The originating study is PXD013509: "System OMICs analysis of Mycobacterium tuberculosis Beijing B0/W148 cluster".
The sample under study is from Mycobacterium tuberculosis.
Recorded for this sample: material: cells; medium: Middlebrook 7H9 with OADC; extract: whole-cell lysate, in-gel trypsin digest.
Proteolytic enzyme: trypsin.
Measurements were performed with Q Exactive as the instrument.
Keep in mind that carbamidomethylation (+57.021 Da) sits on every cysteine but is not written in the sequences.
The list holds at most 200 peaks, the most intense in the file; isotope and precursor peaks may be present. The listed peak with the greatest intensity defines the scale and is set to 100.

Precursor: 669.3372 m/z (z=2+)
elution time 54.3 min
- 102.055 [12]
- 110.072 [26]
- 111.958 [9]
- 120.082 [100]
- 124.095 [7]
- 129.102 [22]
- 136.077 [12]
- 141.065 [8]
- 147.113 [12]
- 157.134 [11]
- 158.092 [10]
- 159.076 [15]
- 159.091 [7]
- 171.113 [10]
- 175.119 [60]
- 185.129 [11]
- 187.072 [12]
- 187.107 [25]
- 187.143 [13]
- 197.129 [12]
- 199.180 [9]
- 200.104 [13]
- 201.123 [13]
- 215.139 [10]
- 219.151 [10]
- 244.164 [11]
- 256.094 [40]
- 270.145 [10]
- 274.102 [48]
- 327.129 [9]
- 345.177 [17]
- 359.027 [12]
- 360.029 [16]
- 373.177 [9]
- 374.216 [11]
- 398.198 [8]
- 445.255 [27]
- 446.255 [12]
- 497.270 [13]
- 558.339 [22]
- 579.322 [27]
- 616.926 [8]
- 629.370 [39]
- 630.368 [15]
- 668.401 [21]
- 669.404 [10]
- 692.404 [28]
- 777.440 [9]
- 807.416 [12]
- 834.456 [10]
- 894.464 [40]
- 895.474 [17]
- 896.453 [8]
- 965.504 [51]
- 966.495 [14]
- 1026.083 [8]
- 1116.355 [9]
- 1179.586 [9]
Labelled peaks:
175.119 y1
579.322 y5
692.404 y6
894.464 y8
965.504 y9
1179.586 y11
159.076 b2
274.102 b3
373.177 b4
158.092 y1-17
141.065 b2-18
256.094 b3-18
345.177 a4
171.113 internal VA
120.082 imm(F)
895.474 y8 isotope
Sequence: ASDVASDIGSFIR (99%)
Chemical formula: C57H92N16O21 | Precursor error: -1.8 ppm | Bond coverage: 7 of 12 | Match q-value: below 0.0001 | Protein match: Uncharacterized HTH-type transcriptional regulator Rv0474 (Rv0474, P9WMH9) | Position in protein: 15-27 | Protein's organism: Mycobacterium tuberculosis | Precursor neutral mass: 1336.660 Da